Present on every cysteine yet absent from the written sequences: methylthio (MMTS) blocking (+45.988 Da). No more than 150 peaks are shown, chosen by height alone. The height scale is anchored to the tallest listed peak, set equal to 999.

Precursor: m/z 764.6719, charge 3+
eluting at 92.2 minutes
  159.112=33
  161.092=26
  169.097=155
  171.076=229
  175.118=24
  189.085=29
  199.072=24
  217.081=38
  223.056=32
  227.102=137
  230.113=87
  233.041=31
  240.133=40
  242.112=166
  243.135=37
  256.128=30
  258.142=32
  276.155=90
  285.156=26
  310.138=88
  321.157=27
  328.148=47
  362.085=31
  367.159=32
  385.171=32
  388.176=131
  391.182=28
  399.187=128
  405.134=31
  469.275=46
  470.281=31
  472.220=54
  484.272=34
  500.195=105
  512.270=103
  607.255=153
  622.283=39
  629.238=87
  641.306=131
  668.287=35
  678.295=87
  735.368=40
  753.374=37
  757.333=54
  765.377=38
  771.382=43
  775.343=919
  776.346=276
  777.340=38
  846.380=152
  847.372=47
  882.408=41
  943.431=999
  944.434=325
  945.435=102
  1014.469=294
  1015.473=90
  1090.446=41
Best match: STAPETAIECTQAPAPASEDEK, high
Modified residues: only the fixed ones | Elemental formula: C93H150N24O39S2 | Monoisotopic mass: 2290.9933 Da | Matched intensity: 87% | Backbone bonds with an ion: 10 of 21 | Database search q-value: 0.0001 | From protein: Chromodomain-helicase-DNA-binding protein 4 (CHD4, Q14839) | Location: 1585-1606 | Precursor neutral mass: 2290.994 Da | Order not shown by the fragments: S1-T2, A3-I8, E9-Q12, S18-E19, E21-K22
Fragment annotation: y2 at 276.155 | y3 at 391.182 | y5 at 607.255 | y6 at 678.295 | y7 at 775.343 | y7^2 at 388.176 | y8 at 846.380 | y9 at 943.431 | y9^2 at 472.220 | y10 at 1014.469 | b2 at 189.085 | b8 at 771.382 | y2-H2O at 258.142 | y7-H2O at 757.333 | b2-H2O at 171.076 | b3-H2O at 242.112 | b8-H2O at 753.374 | b9-H2O at 882.408 | a2 at 161.092 | int. AP at 169.097 | int. SE-H2O at 199.072 | int. SE at 217.081 | int. PE at 227.102 | int. TQ at 230.113 | int. APA at 240.133 | int. IE at 243.135 | int. PAS at 256.128 | int. PET-H2O at 310.138 | int. PET at 328.148 | int. PASE at 385.171 | int. TAPE at 399.187 | int. PASED at 500.195 | int. PETAI at 512.270 | int. PASEDE at 629.238 | y7 13C at 776.346 | y9 13C at 944.434 | y9 13C2 at 945.435 | y10 13C at 1015.473

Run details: The sample was prepared from Homo sapiens. Recorded for this sample: strain: HEK293T; material: cells (anti-FLAG immunoprecipitate); time: 48 h after transfection; extract: glycine eluate, trypsin digest. Protein cleavage by trypsin. Mass spectrometer Q Exactive, fragmentation HCD.